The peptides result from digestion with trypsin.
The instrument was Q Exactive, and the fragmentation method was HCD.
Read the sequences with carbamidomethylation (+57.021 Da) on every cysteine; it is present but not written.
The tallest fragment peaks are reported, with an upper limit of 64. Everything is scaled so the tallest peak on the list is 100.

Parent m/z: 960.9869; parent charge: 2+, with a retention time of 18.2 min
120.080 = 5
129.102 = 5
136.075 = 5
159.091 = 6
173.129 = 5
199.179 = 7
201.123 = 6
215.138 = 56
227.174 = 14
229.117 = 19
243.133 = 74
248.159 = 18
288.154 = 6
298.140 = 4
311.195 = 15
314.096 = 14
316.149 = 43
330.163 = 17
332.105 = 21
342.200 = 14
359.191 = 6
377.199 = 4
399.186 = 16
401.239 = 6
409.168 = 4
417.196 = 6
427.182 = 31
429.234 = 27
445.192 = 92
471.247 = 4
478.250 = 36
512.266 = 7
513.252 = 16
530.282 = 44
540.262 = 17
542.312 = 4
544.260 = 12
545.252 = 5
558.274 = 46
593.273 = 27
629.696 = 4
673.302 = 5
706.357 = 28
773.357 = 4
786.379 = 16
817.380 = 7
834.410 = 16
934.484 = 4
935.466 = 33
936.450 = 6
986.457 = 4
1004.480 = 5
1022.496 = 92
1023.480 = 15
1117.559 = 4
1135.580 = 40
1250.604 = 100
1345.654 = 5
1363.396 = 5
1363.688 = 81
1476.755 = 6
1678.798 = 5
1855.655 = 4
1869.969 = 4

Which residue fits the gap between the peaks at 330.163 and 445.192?
The spacing of 115.029 matches aspartate (D), whose residue mass is 115.027.

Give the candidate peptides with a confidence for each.
#1 LESDIIDLSTQLDTETK, 99%

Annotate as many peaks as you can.
129.102 is y1-H2O; 173.129 is int. LS-CO; 199.179 is int. II-CO; 201.123 is int. LS; 215.138 is a2; 227.174 is int. II; 229.117 is int. DI; 243.133 is b2; 248.159 is y2; 298.140 is int. SDI-H2O; 314.096 is int. ESD-H2O; 316.149 is int. SDI; 330.163 is b3; 332.105 is int. ESD; 342.200 is int. DII; 359.191 is y3-H2O; 377.199 is y3; 417.196 is a4; 427.182 is b4-H2O; 429.234 is int. SDII; 445.192 is b4; 478.250 is y4; 530.282 is a5; 540.262 is b5-H2O; 558.274 is b5; 593.273 is y5; 706.357 is y6; 786.379 is b7; 817.380 is y7-NH3; 834.410 is y7; 935.466 is y8; 1004.480 is y9-H2O; 1022.496 is y9; 1117.559 is y10-H2O; 1135.580 is y10; 1250.604 is y11; 1363.688 is y12; 1476.755 is y13

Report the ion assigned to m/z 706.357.
The peak at m/z 706.357 is the ion y6, which here means the last 6 residues (LDTETK), charge 1+.

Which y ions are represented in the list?
y2, y3, y4, y5, y6, y7, y8, y9, y10, y11, y12 and y13.

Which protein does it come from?
Myosin-2 heavy chain (mhcA, P08799, Dictyostelium discoideum), residues 1594 to 1610.